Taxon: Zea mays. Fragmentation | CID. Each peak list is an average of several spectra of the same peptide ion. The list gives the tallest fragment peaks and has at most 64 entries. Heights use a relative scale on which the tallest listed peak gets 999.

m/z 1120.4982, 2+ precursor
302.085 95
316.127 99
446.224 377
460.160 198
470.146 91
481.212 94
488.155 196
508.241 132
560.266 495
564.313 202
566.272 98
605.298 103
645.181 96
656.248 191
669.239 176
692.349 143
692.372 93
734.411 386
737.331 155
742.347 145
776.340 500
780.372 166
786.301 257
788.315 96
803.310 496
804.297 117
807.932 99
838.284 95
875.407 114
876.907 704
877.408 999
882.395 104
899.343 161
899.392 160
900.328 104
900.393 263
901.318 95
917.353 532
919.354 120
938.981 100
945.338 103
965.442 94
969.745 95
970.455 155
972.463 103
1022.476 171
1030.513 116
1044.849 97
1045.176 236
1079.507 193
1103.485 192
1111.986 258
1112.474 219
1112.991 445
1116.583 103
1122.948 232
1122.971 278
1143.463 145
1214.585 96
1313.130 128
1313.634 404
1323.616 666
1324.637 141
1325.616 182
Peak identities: 446.224 y4, 560.266 y5, 776.340 y7, 875.407 y8, 1022.476 y9, 1079.507 y10, 1323.616 y12, 876.907 y16++, 488.155 b5, 656.248 b7, 803.310 b8, 917.353 b9, 470.146 b5-H2O, 899.343 b9-H2O, 900.328 b9-NH3, 1143.463 b11-H2O, 460.160 a5, 1111.986 prec-NH3++, 877.408 y16++ isotope, 901.318 b9-NH3 isotope, 1112.474 prec-NH3++ isotope, 1112.991 prec-NH3++ 2nd isotope, 1324.637 y12 isotope
Hits:
1. GEDDAPAFNPFGFVTDNPSSR (confidence 99%)
Modifications: none
Molecular formula: C98H138N26O35
Matched intensity: 55%